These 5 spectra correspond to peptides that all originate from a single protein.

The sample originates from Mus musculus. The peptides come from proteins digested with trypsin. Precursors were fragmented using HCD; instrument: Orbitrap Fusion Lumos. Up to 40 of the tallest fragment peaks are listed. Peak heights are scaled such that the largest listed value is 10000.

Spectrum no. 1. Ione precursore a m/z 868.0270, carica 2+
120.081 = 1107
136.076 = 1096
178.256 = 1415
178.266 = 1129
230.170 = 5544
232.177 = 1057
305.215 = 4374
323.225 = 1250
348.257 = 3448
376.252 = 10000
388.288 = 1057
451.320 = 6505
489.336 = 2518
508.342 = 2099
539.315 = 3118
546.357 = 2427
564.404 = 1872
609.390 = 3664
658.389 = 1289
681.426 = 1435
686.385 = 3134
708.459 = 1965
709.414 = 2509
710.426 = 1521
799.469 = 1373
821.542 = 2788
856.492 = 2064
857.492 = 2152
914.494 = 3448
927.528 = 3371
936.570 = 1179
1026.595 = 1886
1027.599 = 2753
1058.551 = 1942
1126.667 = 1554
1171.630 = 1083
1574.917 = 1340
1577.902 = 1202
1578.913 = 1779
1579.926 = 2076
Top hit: (tmtpro)-AYFLDGSLLK(tmtpro) - highly likely, 90%
Annotation:
| m/z | ion |
|---|---|
| 376.25 | b1 |
| 451.32 | y1 |
| 305.22 | cleaved tag |
| 348.26 | a1 |
| 914.49 | b5 |
| 686.39 | b3 |
| 539.32 | b2 |
| 821.54 | y5 |
| 1058.55 | b7 |
| 564.40 | y2 |
| 799.47 | b4 |
| 658.39 | a3 |
| 936.57 | y6 |
| 120.08 | Imm-F |
| 136.08 | Imm-Y |
| 1171.63 | b8 |
Likely interfering peptide: (tmtpro)-ALGYFAVVTGK(tmtpro) [z=2] - b2 489.34, y2 508.34, b3 546.36, y3 609.39, y4 708.46, b5 856.49, b6 927.53, b7 1026.60

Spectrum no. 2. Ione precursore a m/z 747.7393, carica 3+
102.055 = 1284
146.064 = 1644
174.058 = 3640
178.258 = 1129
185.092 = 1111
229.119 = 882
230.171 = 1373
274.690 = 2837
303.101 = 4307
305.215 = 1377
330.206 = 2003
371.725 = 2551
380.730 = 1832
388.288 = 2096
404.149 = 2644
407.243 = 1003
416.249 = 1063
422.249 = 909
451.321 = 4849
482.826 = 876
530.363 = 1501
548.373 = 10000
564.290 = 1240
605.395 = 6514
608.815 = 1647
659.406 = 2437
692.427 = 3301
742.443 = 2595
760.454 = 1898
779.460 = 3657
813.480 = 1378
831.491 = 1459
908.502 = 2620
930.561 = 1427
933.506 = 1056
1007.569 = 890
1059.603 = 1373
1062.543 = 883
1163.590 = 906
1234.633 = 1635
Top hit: (ac)-METPK(tmtpro)ETAVESSGPK(tmtpro) - almost certain, 99%
Annotation:
| m/z | ion |
|---|---|
| 548.37 | y2 |
| 605.40 | y3 |
| 451.32 | y1 |
| 303.10 | b2 |
| 779.46 | y5 |
| 174.06 | b1 |
| 692.43 | y4 |
| 274.69 | y2^2 |
| 404.15 | b3 |
| 908.50 | y6 |
| 659.41 | PK(tmtpro)E internal |
| 760.45 | ETPK(tmtpro) internal |
| 608.82 | b8-H2O^2 |
| 146.06 | a1 |
| 1234.63 | b8 |
| 530.36 | y2-H2O |
| 831.49 | PK(tmtpro)ETA internal |
| 930.56 | PK(tmtpro)ETAV internal |
| 305.22 | cleaved tag |
| 102.06 | Imm-E |
| 933.51 | b5 |
| 1163.59 | b7 |
| 1007.57 | y7 |
| 1062.54 | b6 |
| 229.12 | VE internal |

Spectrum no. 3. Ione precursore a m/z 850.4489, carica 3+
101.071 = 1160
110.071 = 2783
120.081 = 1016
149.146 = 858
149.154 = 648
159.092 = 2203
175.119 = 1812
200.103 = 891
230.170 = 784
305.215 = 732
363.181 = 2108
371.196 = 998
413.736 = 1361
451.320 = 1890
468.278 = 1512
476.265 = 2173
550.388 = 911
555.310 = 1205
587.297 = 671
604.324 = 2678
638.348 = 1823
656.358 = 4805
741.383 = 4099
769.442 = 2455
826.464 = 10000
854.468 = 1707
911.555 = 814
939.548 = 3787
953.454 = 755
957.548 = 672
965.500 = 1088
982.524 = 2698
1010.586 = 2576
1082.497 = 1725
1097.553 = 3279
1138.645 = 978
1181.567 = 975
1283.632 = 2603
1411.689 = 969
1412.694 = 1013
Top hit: (tmtpro)-YSTIGLAQQWDQLHQLGMR - almost certain, 99%
Annotation:
| m/z | ion |
|---|---|
| 826.46 | b5 |
| 656.36 | b3 |
| 741.38 | y6 |
| 939.55 | b6 |
| 1097.55 | y9 |
| 110.07 | Imm-H |
| 982.52 | y8 |
| 604.32 | y5 |
| 1283.63 | y10 |
| 1010.59 | b7 |
| 769.44 | b4 |
| 159.09 | Imm-W |
| 476.27 | y4 |
| 363.18 | y3 |
| 638.35 | b3-H2O |
| 175.12 | y1 |
| 854.47 | y7 |
| 468.28 | b1 |
| 555.31 | b2 |
| 101.07 | Imm-Q |
| 965.50 | y8-NH3 |
| 1412.69 | y11 13C |
| 371.20 | y6^2 |
| 1138.65 | b8 |
| 1411.69 | y11 |
| 200.10 | AQ internal |
| 911.56 | a6 |
| 305.22 | cleaved tag |
| 587.30 | y5-NH3 |

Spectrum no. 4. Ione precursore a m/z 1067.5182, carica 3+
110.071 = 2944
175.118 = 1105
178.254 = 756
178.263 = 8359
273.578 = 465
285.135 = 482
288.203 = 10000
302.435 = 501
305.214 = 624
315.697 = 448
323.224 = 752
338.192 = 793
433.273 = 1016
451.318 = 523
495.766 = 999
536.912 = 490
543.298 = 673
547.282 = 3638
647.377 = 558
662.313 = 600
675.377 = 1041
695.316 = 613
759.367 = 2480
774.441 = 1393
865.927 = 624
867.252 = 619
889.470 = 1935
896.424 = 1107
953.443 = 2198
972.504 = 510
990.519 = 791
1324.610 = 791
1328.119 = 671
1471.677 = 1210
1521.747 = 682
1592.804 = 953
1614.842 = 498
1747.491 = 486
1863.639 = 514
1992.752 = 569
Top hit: (tmtpro)-QNQVDTLTDMAAHFEEIGHPDSGDIR - almost certain, 99%
Annotation:
| m/z | ion |
|---|---|
| 288.20 | y2 |
| 547.28 | y5 |
| 110.07 | Imm-H |
| 759.37 | y7 |
| 953.44 | y9 |
| 889.47 | b5 |
| 774.44 | b4 |
| 1471.68 | y13 |
| 896.42 | y8 |
| 175.12 | y1 |
| 675.38 | b3 |
| 433.27 | b1 |
| 1592.80 | b12 |
| 990.52 | b6 |
| 1324.61 | y12 |
| 1521.75 | b11 |
| 305.21 | cleaved tag |
| 662.31 | y6 |
| 647.38 | a3 |
| 972.50 | b6-H2O |
| 285.14 | HF internal |

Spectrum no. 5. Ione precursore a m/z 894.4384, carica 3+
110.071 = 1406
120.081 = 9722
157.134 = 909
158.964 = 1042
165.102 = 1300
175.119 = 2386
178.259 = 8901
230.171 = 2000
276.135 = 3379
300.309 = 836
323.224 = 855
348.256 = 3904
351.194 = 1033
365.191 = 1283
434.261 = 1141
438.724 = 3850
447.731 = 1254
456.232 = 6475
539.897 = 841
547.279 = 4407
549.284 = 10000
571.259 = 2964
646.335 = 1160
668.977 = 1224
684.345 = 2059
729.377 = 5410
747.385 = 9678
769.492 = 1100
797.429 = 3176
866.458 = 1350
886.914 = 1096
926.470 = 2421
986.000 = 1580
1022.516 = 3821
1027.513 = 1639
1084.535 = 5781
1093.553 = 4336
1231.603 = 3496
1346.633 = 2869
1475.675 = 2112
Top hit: (tmtpro)-EDPTFQALEDFGTELIDSGHR - almost certain, 99%
Annotation:
| m/z | ion |
|---|---|
| 549.28 | b2 |
| 120.08 | Imm-F |
| 747.39 | b4 |
| 456.23 | y4 |
| 1084.54 | y10 |
| 729.38 | b4-H2O |
| 1093.55 | b7 |
| 1022.52 | b6 |
| 1231.60 | y11 |
| 276.14 | FQ internal |
| 797.43 | y7 |
| 571.26 | y5 |
| 1346.63 | y12 |
| 926.47 | y8 |
| 175.12 | y1 |
| 1475.68 | y13 |
| 684.35 | y6 |
| 1027.51 | y9 |
| 110.07 | Imm-H |
| 646.34 | b3 |
| 434.26 | b1 |

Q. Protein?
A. Spectrin alpha chain, erythrocytic 1 (Spta1, P08032).